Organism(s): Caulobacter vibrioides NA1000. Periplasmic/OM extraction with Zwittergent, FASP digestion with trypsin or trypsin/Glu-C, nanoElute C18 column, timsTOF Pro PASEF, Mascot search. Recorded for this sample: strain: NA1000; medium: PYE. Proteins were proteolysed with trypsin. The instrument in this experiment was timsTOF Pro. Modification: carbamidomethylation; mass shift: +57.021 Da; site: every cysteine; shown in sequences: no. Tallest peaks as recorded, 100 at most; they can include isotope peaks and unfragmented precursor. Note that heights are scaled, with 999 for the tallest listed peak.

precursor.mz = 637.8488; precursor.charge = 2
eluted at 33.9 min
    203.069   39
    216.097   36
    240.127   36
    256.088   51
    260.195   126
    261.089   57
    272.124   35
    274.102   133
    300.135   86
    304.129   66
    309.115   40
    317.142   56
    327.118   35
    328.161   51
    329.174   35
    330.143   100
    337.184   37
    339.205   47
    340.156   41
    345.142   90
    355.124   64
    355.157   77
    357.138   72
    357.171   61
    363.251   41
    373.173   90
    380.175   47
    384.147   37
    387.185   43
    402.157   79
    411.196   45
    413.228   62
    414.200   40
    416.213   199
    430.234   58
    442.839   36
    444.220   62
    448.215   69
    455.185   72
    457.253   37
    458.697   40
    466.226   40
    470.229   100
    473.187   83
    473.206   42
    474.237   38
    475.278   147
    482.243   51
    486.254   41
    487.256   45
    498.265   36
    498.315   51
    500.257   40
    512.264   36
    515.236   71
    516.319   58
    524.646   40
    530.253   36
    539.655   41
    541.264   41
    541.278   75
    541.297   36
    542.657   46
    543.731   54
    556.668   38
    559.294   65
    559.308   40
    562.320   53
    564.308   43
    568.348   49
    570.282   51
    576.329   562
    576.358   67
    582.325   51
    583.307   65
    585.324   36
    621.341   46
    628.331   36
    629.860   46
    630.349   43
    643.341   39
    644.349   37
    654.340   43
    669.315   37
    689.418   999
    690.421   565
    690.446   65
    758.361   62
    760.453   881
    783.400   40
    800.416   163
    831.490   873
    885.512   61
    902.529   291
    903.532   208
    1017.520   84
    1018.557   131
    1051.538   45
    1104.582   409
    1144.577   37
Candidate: GLSDAAALTNTLK
How sure: 99%
Alternatives: -
Modifications: none | Mass error: -3.7 ppm | Intensity explained: 58% | Bond coverage: 8 of 12 | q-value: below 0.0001 | Protein match: S-layer protein (rsaA, P35828) | Protein's organism: Caulobacter vibrioides | Measured neutral mass: 1273.683 Da | Peptide ends: one end was not made by the enzyme | Residues whose order the peaks leave open: G1-L2, S3-D4, N10-T11, L12-K13
Identified fragments: 216.097 (int. TN); 260.195 (y2); 274.102 (int. SDA); 317.142 (int. TNT); 345.142 (int. SDAA); 355.157 (b4-H2O); 373.173 (b4); 387.185 (int. LSDA); 475.278 (y4); 515.236 (b6); 559.308 (y5-NH3); 576.329 (y5); 689.418 (y6); 690.421 (y6 M+1); 760.453 (y7); 800.416 (b9); 831.490 (y8); 885.512 (y9-NH3); 902.529 (y9); 903.532 (y9 M+1); 1104.582 (y11)